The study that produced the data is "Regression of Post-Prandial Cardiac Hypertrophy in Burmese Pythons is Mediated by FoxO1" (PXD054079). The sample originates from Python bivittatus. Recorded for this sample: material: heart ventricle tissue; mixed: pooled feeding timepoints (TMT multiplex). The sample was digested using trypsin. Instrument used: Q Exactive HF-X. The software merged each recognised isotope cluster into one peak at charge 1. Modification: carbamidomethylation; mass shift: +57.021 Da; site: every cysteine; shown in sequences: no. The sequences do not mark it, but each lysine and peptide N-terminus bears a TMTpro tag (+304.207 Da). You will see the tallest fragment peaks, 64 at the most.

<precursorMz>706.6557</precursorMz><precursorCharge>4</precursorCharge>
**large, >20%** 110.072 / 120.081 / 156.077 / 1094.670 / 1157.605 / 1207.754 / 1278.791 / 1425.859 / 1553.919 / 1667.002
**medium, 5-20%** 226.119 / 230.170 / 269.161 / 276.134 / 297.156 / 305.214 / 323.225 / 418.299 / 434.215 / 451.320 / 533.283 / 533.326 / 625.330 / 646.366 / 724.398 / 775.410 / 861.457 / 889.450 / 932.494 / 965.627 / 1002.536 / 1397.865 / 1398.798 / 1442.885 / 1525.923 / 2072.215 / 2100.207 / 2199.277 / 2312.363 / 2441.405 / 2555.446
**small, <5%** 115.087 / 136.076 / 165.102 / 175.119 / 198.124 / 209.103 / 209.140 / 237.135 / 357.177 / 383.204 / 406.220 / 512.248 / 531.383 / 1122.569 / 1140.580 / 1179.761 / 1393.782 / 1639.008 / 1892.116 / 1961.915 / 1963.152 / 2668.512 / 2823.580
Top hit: IDKEIAFQIPQAHVLENLH
Match probability: 0.99
Next best: nothing close
Formula: C117[13C]14H209N29[15N]4O35
Monoisotopic mass: 2822.5940 Da
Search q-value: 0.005
Source protein: Cytochrome b-c1 complex subunit 2, mitochondrial (LOC103062051, A0A9F5IWR1)
Organism: Python bivittatus
Measured neutral mass: 2822.594 Da
Cleavage: one end was not made by the enzyme
Residues the ladder does not order: P10-Q11
Peak identities: 110.07 Imm-H, 120.08 Imm-F, 156.08 y1, 198.12 int PQ-28, 209.10 int AH, 209.14 int HV-28, 226.12 int PQ, 237.14 int HV, 269.16 y2, 276.13 int FQ, 297.16 int PQA, 305.21 tag ion, 357.18 int LEN, 383.20 y3, 418.30 b1, 434.22 int PQAH, 512.25 y4, 533.28 int PQAHV, 533.33 b2, 625.33 y5, 646.37 int PQAHVL, 724.40 y6, 861.46 y7, 932.49 y8, 965.63 b3, 1094.67 b4, 1140.58 y10-17, 1157.61 y10, 1179.76 a5, 1207.75 b5, 1278.79 b6, 1397.87 a7, 1425.86 b7, 1525.92 a8, 1553.92 b8, 1639.01 a9, 1667.00 b9, 1892.12 b11, 1963.15 b12, 2072.22 a13, 2100.21 b13, 2199.28 b14, 2312.36 b15, 2441.41 b16, 2555.45 b17, 2668.51 b18, 2823.58 precursor